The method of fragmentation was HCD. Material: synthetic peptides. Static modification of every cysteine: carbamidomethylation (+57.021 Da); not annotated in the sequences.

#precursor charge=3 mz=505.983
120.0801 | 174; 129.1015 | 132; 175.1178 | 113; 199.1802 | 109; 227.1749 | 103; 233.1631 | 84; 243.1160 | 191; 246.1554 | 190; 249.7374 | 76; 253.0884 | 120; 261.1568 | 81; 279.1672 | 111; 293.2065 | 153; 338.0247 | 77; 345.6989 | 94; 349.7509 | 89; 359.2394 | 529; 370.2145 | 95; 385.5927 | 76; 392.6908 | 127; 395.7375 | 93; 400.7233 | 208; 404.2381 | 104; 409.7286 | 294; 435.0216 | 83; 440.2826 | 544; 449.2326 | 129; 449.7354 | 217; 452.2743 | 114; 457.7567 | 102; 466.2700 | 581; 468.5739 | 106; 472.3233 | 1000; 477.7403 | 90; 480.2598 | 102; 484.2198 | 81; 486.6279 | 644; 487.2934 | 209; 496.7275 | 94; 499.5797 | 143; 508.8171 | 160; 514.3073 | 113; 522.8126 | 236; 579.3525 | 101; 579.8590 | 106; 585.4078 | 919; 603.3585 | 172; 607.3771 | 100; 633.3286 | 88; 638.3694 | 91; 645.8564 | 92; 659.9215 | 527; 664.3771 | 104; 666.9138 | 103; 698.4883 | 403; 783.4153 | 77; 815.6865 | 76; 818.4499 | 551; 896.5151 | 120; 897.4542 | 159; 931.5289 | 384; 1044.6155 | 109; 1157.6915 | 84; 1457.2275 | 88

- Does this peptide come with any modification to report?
  The answer is no.

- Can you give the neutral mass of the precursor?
  1514.927 Da, obtained as 3 × (m/z − 1.00728).

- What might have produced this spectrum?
    LRSVFSQLLLLAR [near certain, 99%]

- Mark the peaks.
  imm(F) (120.08) | y1 (175.12) | internal LL-CO (199.18) | internal LL (227.17) | y2 (246.16) | y5++ (293.21) | b6++ (345.70) | y6++ (349.75) | y3 (359.24) | b7-H2O++ (400.72) | b7++ (409.73) | b8-NH3++ (457.76) | b8++ (466.27) | y4 (472.32) | b9++ (522.81) | b10++ (579.35) | b10++ iso1 (579.86) | y5 (585.41) | b5 (603.36) | y6 (698.49) | b7 (818.45) | b8 (931.53) | b9 (1044.62) | b10 (1157.69)

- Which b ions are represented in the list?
  b5, b6, b7, b8, b9 and b10.

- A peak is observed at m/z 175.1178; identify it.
  At m/z 175.1178: y1, corresponding to the last residue (R), charge 1+.

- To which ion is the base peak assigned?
  mz=472.3233; ion=y4; description=the last 4 residues (LLAR), charge 1+